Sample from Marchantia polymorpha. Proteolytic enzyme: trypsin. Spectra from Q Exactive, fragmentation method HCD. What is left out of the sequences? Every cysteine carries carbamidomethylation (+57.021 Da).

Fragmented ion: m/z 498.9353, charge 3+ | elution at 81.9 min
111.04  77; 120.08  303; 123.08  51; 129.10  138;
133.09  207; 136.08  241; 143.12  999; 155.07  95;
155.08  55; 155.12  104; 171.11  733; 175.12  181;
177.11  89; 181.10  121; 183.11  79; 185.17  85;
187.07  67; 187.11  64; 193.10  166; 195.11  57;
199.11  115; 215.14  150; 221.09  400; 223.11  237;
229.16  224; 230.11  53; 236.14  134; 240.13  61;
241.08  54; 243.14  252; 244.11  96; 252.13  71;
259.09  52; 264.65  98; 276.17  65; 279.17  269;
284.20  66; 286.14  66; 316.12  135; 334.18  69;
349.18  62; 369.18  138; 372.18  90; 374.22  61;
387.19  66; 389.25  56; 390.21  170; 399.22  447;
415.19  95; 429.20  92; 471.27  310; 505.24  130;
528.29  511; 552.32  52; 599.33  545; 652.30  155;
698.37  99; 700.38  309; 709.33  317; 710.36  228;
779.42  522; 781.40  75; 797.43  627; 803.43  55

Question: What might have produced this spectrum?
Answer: AVLEEGVPTAGPQAR
Certainty: 99%

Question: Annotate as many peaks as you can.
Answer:
175.12 y1 +R
374.22 y3 +QA
471.27 y4 +P
236.14 y4²⁺
528.29 y5 +G
264.65 y5²⁺
599.33 y6 +A
700.38 y7 +T
797.43 y8 +P
399.22 y8²⁺
171.11 b2 +AV
284.20 b3 +L
698.37 b7
779.42 y8-H2O
390.21 y8-H2O²⁺
143.12 a2
155.08 int GP
181.10 int PT-H2O
187.07 int EG
199.11 int PT
215.14 int LE-CO
230.11 int TAG
241.08 int EE-H2O
243.14 int LE
259.09 int EE
286.14 int EGV
316.12 int EEG
372.18 int LEE
415.19 int EEGV
429.20 int LEEG

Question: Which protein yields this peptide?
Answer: Vesicle-fusing ATPase (AXG93_1847s1450, A0A176VH70), residues 452 to 466.

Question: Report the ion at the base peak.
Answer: It is a2 at m/z 143.12: the first 2 residues (AV), charge 1+, minus CO.